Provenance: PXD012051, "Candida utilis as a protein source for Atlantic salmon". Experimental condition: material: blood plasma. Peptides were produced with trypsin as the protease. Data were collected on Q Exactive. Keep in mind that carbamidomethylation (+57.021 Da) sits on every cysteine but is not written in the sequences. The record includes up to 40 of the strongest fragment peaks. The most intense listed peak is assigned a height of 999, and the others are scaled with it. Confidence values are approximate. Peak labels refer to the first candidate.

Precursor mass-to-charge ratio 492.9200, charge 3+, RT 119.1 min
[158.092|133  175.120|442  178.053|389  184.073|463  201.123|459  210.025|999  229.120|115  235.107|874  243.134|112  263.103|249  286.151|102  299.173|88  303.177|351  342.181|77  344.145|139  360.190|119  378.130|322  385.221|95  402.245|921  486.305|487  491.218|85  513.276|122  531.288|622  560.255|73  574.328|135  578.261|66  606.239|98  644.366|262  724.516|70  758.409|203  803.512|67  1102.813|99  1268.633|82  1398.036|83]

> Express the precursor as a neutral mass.
1475.738 Da, i.e. (m/z − 1.00728) × 3.

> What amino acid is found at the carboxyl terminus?
Arginine [R].

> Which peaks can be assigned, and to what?
158.092 y1-NH3
175.120 y1
201.123 int(DL-CO)
229.120 int(DL)
235.107 a2
243.134 int(LE)
263.103 b2
286.151 y3-NH3
303.177 y3
344.145 int(DLD)
378.130 b3
385.221 y4-NH3
402.245 y4
491.218 b4
513.276 y5-H2O
531.288 y5
606.239 b5
644.366 y6
758.409 y7

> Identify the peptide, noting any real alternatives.
DFDLDINLEVAGR (very likely, 90%)

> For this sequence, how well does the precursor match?
With a calculated m/z of 492.9158, the error comes to +8.5 ppm.

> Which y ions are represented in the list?
y1, y3, y4, y5, y6 and y7.

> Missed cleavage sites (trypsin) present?
None present.

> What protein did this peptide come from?
Complement C3 (LOC106595495, A0A1S3QRL5), residues 1290 to 1302 (other genes whose proteins hold it: 2).